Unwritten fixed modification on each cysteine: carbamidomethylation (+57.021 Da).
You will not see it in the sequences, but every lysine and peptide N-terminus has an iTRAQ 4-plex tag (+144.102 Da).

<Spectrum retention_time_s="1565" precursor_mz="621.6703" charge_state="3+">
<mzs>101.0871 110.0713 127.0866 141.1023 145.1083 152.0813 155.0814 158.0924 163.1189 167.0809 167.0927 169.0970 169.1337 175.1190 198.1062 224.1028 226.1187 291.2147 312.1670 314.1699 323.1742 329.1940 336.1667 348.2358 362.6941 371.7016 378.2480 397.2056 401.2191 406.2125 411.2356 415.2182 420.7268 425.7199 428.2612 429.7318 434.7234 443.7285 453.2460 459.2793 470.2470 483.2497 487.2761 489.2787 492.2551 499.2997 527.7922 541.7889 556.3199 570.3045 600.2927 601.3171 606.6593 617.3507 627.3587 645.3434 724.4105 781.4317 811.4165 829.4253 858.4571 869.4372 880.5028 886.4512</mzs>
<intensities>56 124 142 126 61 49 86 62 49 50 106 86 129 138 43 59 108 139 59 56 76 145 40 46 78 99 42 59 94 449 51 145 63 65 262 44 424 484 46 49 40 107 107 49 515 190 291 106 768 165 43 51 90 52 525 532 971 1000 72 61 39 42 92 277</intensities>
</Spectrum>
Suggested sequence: RGETGPSGPVGPAGAVGPR
Certainty: 99%
Modified residues: only the fixed ones
Calculated mass: 1861.9880 Da
Precursor mass error: +0.6 ppm
Backbone bonds with an ion: 14 of 18
Protein match: Collagen alpha-2(I) chain (COL1A2, P08123)
Location: 978-996
Neutral mass: 1861.989 Da
Cleavage: one end was not made by the enzyme
Residues whose order the peaks leave open: R1-E3, T4-G5, G17-P18
Annotation:
* 781.4317 = y9
* 724.4105 = y8
* 556.3199 = y6
* 645.3434 = b5
* 627.3587 = y7
* 492.2551 = b9^2
* 443.7285 = b8^2
* 406.2125 = b7-H2O^2
* 434.7234 = b8-H2O^2
* 886.4512 = b8
* 428.2612 = y4
* 499.2997 = y5
* 570.3045 = b11^2
* 329.1940 = y3
* 415.2182 = b7^2
* 127.0866 = int. GP-CO
* 175.1190 = y1
* 141.1023 = int. PA-CO
* 226.1187 = int. GPA
* 483.2497 = b9-H2O^2
* 487.2761 = b3
* 541.7889 = b10^2
* 371.7016 = b6^2
* 880.5028 = y10
* 169.0970 = int. PA
* 155.0814 = int. GP
* 362.6941 = b6-H2O^2
* 323.1742 = b5^2
* 811.4165 = b7-H2O
* 158.0924 = y1-NH3
* 829.4253 = b7
* 145.1083 = tag ion
* 312.1670 = y3-NH3
* 314.1699 = b5-H2O^2
* 617.3507 = a5
* 601.3171 = y14-NH3^2
* 411.2356 = y4-NH3
* 489.2787 = y11^2
* 459.2793 = a3
* 453.2460 = int. PAGAVG
* 470.2470 = b3-NH3
* 858.4571 = a8

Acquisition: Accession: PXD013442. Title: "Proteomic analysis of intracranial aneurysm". Origin (species): Homo sapiens. The sample: material: brain vessel tissue; groups in itraq mix: control and three intracranial aneurysm subgroups (pooled). The protein sample was treated with trypsin for digestion. Spectra from LTQ Orbitrap, fragmentation method HCD.